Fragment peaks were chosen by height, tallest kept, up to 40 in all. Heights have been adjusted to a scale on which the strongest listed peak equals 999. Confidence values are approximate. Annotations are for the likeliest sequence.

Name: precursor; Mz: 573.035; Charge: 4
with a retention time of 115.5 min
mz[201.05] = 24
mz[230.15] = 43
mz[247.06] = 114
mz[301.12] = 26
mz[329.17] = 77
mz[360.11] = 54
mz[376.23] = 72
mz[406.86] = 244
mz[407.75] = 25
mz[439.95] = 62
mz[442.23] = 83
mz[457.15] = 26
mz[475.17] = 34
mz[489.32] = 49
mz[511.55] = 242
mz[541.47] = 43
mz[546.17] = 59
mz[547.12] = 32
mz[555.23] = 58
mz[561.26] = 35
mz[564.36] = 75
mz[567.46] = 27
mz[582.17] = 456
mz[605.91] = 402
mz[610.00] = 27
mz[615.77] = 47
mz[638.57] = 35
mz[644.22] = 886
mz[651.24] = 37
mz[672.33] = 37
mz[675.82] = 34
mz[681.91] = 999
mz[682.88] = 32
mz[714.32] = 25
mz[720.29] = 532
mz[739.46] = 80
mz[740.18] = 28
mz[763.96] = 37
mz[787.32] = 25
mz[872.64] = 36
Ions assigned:
m/z 376.23: y1 +K(tmt)
m/z 489.32: y2 +L
m/z 406.86: y4++ +WH
m/z 511.55: y11+++
m/z 872.64: y13++ +PD
m/z 582.17: y13+++
m/z 605.91: y14+++ +A
m/z 644.22: y15+++ +D
m/z 720.29: y17+++ +DI
m/z 247.06: b2 +MD
m/z 360.11: b3 +I
m/z 475.17: b4 +D
m/z 546.17: b5 +A
m/z 681.91: b13++
m/z 739.46: b14++ +D
m/z 457.15: b4-H2O
Candidate peptides: {"MDIDAPDVDVHGPDWHLK(tmt)": "99%"}
Formula: C99[13C]4H154N25[15N]O31S
Matched intensity: 81%
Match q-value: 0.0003
Organism: Homo sapiens
Neutral mass: 2288.111 Da
Order not shown by the fragments: P6-D7, V8-P13, W15-H16

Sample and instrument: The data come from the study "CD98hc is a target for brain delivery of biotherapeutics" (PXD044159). The sample analysed here came from Homo sapiens. The enzyme used for digestion was trypsin. The fragmentation method was CID, and the measurements were made on Orbitrap Fusion. Fragment masses are of low resolution, good to about 0.5 m/z.